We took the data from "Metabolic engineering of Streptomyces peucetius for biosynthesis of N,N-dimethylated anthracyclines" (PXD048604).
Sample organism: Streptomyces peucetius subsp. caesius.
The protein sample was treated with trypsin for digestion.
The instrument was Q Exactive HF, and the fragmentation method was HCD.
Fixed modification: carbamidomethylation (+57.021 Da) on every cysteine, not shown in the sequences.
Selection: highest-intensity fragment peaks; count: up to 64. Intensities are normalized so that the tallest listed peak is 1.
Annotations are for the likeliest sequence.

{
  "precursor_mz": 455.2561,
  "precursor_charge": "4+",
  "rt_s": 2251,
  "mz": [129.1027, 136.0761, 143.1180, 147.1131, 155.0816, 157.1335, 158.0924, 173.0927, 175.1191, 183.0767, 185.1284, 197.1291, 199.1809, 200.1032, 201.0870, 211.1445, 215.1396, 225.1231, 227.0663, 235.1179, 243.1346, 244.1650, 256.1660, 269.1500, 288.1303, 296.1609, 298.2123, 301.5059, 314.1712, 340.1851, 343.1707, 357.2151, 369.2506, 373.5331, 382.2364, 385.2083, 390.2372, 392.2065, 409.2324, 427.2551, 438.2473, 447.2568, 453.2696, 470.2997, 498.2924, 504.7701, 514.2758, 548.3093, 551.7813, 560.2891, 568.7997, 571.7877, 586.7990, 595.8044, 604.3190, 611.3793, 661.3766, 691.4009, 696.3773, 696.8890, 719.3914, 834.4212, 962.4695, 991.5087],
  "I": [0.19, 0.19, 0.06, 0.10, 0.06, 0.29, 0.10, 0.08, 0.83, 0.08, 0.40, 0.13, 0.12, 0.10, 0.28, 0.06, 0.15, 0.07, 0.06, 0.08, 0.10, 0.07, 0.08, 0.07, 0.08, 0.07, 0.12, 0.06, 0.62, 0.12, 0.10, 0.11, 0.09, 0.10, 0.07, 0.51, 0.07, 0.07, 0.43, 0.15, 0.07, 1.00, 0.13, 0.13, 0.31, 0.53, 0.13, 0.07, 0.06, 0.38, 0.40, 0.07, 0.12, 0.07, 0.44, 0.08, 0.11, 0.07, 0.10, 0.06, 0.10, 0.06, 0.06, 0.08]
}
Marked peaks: y1 at 175.1191 | y3 at 409.2324 | y6^2+ at 390.2372 | y8^2+ at 447.2568 | y9^2+ at 504.7701 | y10^2+ at 568.7997 | y11^2+ at 604.3190 | y13^2+ at 696.3773 | b2 at 185.1284 | b3 at 314.1712 | b4 at 427.2551 | b5 at 498.2924 | b6 at 611.3793 | y1-NH3 at 158.0924 | y3-NH3 at 392.2065 | y4-NH3 at 548.3093 | y8-H2O^2+ at 438.2473 | y9-NH3 at 991.5087 | y10-NH3^2+ at 560.2891 | y11-NH3^2+ at 595.8044 | b3-H2O at 296.1609 | a2 at 157.1335 | a5 at 470.2997 | int. AE-CO at 173.0927 | int. AE-H2O at 183.0767 | int. TL-H2O at 197.1291 | int. AQ at 200.1032 | int. AE at 201.0870 | int. TL at 215.1396 | int. EL-H2O at 225.1231 | int. PH at 235.1179 | int. EL at 243.1346 | int. AIA at 256.1660 | int. LAI at 298.2123 | int. LAIA at 369.2506 | int. AELA at 385.2083
What it could be:
  IAELAIAQDGGTLRPHR	near certain, 99%
PTMs: none
Elemental formula: C78H132N26O24
Calculated mass: 1816.9908 Da
Precursor error: +2.5 ppm
Bonds covered: 11 of 16
Order not fixed by the main ion series: I1-A2, T12-R14, P15-H16